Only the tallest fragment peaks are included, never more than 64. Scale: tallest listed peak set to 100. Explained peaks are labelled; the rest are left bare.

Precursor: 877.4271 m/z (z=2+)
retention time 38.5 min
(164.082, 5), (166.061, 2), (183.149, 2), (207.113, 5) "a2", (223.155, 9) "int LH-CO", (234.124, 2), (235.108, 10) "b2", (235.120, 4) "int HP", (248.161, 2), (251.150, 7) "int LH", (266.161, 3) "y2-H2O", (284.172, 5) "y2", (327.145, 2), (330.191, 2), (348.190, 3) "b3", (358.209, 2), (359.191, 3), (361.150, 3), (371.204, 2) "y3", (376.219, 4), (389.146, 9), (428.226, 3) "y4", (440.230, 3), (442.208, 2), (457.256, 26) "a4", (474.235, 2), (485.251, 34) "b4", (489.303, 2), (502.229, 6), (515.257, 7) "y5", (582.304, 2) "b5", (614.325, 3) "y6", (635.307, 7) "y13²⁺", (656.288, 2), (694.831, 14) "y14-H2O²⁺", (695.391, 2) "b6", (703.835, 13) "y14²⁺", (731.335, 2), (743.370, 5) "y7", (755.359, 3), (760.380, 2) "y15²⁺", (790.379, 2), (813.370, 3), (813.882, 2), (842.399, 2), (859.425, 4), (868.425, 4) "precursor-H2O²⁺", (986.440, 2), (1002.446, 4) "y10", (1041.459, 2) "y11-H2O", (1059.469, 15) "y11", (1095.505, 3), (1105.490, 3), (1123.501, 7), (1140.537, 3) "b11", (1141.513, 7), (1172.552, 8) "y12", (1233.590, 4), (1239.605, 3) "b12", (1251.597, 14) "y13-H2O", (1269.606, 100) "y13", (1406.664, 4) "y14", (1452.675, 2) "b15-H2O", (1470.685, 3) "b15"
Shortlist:
1. AYLHPLGGSDEVSGSHK 99%
Explained intensity: 77%
Bond coverage: 12 of 16
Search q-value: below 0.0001

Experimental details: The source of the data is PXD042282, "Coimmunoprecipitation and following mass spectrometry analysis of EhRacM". Sample origin: Entamoeba histolytica HM-1:IMSS. Sample conditions: strain: HM-1:IMSS; material: trophozoites; genotype: empty vector (pEhEx-HA mock); treatment: DSP crosslinking; medium: BIS medium; extract: anti-HA co-immunoprecipitation eluate. Protease for the digest: trypsin. Instrument: Orbitrap Fusion Lumos.